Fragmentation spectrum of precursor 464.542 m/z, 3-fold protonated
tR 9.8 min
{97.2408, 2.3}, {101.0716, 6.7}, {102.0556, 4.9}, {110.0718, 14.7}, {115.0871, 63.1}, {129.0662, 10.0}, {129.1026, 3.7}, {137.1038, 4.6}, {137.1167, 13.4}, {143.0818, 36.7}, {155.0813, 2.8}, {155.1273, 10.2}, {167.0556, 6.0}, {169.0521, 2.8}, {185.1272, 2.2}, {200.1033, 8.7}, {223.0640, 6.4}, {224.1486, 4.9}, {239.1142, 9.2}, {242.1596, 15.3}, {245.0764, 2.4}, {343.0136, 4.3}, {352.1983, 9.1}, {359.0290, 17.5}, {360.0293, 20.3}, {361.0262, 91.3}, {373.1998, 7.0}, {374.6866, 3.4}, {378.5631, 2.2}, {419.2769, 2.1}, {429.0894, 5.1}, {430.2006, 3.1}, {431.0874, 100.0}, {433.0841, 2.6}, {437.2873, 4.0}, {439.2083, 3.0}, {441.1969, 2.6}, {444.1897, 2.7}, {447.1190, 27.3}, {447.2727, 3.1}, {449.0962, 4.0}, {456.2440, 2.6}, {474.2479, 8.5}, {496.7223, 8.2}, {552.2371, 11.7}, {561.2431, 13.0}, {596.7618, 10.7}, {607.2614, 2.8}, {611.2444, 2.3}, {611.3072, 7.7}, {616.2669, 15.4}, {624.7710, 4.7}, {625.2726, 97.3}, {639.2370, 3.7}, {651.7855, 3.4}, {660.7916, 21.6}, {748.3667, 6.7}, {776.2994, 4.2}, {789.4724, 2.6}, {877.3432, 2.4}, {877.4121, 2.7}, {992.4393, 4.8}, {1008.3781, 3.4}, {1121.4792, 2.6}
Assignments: 155.1273: y1 +K[Label:13C(6)15N(2)]; 242.1596: y2 +S; 373.1998: y3 +M; 474.2479: y4 +T; 611.3072: y5 +H; 748.3667: y6 +H; 374.6866: y6++; 877.4121: y7 +E; 439.2083: y7++; 992.4393: y8 +D; 496.7223: y8++; 1121.4792: y9 +E; 561.2431: y9++; 596.7618: y10++ +A; 625.2726: y11++ +G; 660.7916: y12++ +A; 143.0818: b2 +AA; 200.1033: b3 +G; 137.1167: y1-H2O; 224.1486: y2-H2O; 430.2006: y7-H2O++; 552.2371: y9-H2O++; 616.2669: y11-H2O++; 651.7855: y12-H2O++; 115.0871: a2; 101.0716: AG-CO internal; 129.0662: AG internal; 239.1142: HT internal; 245.0764: ED internal; 102.0556: imm(E); 110.0718: imm(H)
Best candidate: AAGAEDEHHTMSK[Label:13C(6)15N(2)] (99%)
Modified residues: a heavy SILAC label on K13 | Explained intensity: 55% | Cleavages seen: 12 of 12 | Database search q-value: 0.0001 | Order taken from the database: none

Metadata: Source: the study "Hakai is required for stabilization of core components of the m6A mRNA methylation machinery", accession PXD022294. Taxonomy: Drosophila melanogaster. The sample: strain: S2R+; material: cells; silac mix: Hakai knockdown (heavy) vs lacZ control knockdown (light), forward. The peptides result from digestion with trypsin. MS/MS on Q Exactive Plus, fragmentation by HCD.